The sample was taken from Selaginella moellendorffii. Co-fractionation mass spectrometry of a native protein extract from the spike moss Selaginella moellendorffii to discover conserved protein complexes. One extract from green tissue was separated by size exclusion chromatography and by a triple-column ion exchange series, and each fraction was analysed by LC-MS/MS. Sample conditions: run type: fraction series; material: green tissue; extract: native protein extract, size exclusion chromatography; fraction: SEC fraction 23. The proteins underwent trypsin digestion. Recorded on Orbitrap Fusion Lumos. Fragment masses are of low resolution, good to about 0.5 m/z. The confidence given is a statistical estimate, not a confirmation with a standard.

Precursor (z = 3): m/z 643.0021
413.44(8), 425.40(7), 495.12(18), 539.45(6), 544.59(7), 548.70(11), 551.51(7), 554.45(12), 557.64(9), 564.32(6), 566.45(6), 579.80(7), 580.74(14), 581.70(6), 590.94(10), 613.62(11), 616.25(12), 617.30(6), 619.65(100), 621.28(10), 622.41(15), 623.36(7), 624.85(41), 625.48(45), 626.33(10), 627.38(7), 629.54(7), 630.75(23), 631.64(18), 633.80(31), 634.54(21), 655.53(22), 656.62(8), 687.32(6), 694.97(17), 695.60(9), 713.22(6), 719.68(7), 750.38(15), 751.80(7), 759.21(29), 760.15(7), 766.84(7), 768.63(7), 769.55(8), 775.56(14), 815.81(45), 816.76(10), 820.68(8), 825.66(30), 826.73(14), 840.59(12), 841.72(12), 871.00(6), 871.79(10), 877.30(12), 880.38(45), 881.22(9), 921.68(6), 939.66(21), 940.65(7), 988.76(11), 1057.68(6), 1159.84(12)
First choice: APELQETAVYGLTEIHR (99%)
Mods: none
Elemental formula: C85H135N23O28
Monoisotopic mass: 1925.9847 Da
Error: -0.1 ppm
Precursor neutral mass: 1925.984 Da
Peak labels: {"y16+++": 619.65, "y14++": 815.81, "y15++": 880.38, "y7": 825.66, "y13++": 759.21, "y11++": 630.75, "y5": 655.53, "b9": 939.66, "y8++": 495.12, "y12++": 694.97, "y7 iso1": 826.73, "b16++": 877.30, "b8": 840.59, "y4": 554.45, "b11": 1159.84, "y8": 988.76, "y5 iso1": 656.62, "b7": 769.55, "y7++": 413.44, "y6": 768.63, "b9 iso1": 940.65, "y9++": 544.59, "y3": 425.40, "b5": 539.45, "b9-H2O": 921.68}